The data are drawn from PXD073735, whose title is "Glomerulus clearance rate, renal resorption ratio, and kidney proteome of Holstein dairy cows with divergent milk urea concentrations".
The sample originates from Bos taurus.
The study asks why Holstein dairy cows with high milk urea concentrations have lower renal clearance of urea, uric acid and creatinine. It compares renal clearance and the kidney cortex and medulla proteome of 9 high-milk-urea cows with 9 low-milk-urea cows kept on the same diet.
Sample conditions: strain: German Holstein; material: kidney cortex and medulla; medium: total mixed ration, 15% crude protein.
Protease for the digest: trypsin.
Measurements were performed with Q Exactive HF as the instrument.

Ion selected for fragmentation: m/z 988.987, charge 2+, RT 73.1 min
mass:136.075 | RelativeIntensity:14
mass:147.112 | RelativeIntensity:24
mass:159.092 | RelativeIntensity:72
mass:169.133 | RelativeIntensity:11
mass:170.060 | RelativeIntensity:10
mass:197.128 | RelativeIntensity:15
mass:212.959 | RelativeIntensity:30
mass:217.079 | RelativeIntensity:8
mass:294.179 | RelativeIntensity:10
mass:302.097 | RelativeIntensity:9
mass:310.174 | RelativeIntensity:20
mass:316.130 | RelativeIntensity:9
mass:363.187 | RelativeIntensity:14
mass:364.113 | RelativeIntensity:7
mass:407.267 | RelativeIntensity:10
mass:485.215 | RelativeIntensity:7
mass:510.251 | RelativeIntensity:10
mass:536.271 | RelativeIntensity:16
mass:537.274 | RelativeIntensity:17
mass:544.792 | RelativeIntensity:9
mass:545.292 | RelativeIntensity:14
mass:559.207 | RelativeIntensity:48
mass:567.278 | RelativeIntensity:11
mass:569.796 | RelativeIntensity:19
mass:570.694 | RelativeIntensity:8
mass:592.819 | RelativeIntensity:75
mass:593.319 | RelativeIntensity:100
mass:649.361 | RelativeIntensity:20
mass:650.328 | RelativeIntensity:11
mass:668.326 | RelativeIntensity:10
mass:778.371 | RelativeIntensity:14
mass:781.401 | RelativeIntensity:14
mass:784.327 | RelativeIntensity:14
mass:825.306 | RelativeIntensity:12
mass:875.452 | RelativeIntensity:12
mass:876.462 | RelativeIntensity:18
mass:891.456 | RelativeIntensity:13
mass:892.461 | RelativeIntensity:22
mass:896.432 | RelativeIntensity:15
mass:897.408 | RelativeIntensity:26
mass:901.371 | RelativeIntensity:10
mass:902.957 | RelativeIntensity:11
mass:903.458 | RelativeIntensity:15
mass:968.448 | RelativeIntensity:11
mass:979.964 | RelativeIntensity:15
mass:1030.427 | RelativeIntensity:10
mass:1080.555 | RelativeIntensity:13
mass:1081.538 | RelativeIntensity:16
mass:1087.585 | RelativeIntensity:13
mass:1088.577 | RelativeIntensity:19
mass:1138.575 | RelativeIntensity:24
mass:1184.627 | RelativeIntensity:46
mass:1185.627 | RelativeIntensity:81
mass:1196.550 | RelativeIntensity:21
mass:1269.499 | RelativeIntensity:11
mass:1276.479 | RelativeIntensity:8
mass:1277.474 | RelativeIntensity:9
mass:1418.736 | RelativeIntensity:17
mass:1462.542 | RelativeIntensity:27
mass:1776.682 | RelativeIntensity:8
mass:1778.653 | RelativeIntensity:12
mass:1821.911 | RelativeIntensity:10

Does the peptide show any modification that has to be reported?
Nope.

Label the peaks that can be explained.
| m/z | ion |
|---|---|
| 147.11 | y1 |
| 363.19 | y3 |
| 510.25 | y4 |
| 567.28 | y5 |
| 668.33 | y6 |
| 781.40 | y7 |
| 896.43 | y8 |
| 1080.56 | y10 |
| 1418.74 | y14 |
| 902.96 | y17^2+ |
| 559.21 | b5 |
| 784.33 | b8 |
| 897.41 | b9 |
| 968.45 | b10 |
| 1081.54 | b11 |
| 1196.55 | b12 |
| 979.96 | parent-18^2+ |
| 903.46 | y17^2+ isotope |

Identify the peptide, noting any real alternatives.
GDRDDGPAIAIDLTGFSEK (strong)
Probably mixed in: KPEDWDEEMDGEWEPPVIQNPEYK (3+, m/z 987.44): y2 310.17, y4 536.27, y6 778.37, y7 891.46, y10 1184.63